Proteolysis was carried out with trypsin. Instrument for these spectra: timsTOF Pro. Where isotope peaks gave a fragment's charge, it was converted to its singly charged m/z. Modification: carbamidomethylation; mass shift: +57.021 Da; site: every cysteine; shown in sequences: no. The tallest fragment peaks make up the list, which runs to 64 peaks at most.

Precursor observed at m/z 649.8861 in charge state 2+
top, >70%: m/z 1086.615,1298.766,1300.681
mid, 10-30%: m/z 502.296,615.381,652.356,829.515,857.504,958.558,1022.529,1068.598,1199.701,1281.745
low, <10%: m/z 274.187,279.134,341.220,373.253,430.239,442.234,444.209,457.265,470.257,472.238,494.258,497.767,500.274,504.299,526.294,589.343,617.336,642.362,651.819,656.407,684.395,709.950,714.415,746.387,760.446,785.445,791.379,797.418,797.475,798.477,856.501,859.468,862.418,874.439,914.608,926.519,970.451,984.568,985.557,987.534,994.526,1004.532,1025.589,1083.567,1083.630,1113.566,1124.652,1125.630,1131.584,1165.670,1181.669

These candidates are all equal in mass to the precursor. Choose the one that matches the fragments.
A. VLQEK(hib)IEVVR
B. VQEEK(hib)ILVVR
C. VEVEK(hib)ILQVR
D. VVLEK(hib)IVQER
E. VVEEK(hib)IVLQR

A fits best.

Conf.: 90%
Ion assignments:
274.187 → y2
341.220 → b3
373.253 → y3
457.265 → int. EK(hib)I
470.257 → b4
472.238 → int. QEK(hib)
502.296 → y4
504.299 → b8-H2O 2+
615.381 → y5
684.395 → b5
797.475 → b6
829.515 → y6
926.519 → b7
958.558 → y7
1025.589 → b8
1068.598 → y8-H2O
1086.615 → y8
1124.652 → b9
1199.701 → y9
1298.766 → p